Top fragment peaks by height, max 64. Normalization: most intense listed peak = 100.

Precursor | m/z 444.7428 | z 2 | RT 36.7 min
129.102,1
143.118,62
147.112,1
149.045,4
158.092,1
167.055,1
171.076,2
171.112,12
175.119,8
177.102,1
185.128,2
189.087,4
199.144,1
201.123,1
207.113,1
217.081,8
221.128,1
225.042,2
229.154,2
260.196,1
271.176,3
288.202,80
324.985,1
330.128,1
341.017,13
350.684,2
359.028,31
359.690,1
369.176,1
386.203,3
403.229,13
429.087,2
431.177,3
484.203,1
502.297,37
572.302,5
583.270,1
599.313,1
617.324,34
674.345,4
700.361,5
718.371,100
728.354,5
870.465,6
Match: GITDVDLR
P(correct): 99%
Monoisotopic mass: 887.4712 Da
Precursor error: -0.2 ppm
Intensity explained: 81%
Observed mass: 887.471 Da
Residues whose order the peaks leave open: G1-I2
Peak identities: y6 718.371; y2 288.202; a2 143.118; y4 502.297; y5 617.324; y3 403.229; b2 171.112; y1 175.119; internal TD 217.081; y6-H2O 700.361; internal TD-CO 189.087; internal TDVD 431.177; y3-NH3 386.203; y2-NH3 271.176; y6-H2O++ 350.684; y6++ 359.690; y1-NH3 158.092; b6-H2O 583.270; internal DVD 330.128; y5-H2O 599.313; b4-H2O 369.176

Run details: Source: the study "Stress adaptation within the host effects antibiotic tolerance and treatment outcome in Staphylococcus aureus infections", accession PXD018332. Derived from Staphylococcus aureus. The study asks how host-mediated stress (acidic pH, neutrophils, murine abscesses) and antibiotic treatment promote antibiotic-tolerant persisters in Staphylococcus aureus. Proteomics of insoluble protein fractions was used to link protein aggregation with dormancy and regrowth. The digesting enzyme was trypsin. Instrument of acquisition: Q Exactive.